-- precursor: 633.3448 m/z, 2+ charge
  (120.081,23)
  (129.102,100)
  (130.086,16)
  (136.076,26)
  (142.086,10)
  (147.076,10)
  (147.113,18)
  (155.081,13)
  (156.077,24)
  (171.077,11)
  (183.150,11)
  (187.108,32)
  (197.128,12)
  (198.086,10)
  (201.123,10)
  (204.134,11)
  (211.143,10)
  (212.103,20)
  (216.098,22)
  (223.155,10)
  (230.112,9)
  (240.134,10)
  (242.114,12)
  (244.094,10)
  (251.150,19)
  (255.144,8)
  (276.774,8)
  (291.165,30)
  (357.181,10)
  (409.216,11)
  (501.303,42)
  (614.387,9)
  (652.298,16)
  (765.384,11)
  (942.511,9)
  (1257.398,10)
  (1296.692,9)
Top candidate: [Acetyl]-VNTGTHLPLSGK
Probability correct: 99%
Formula: C55H92N16O18 | Theoretical neutral mass: 1264.6776 Da | Share of listed intensity explained: 50% | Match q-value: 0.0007 | Precursor neutral mass: 1264.675 Da | Stretches of unproven order: N2-T3, G4-H6, P8-L9
Identified fragments: 129.102 = y1-H2O; 501.303 = y5; 187.108 = y2-NH3; 291.165 = y3; 147.113 = y1; 130.086 = y1-NH3; 652.298 = b6; 409.216 = int. GTHL; 204.134 = y2; 765.384 = b7; 142.086 = b1; 357.181 = b3; 614.387 = y6

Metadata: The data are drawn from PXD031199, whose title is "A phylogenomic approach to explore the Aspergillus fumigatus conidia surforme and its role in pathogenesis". Recorded for this sample: material: conidial surface peptides (trypsin shaving); medium: potato dextrose agar. Proteolysis was carried out with trypsin. For these measurements the instrument was Q Exactive HF.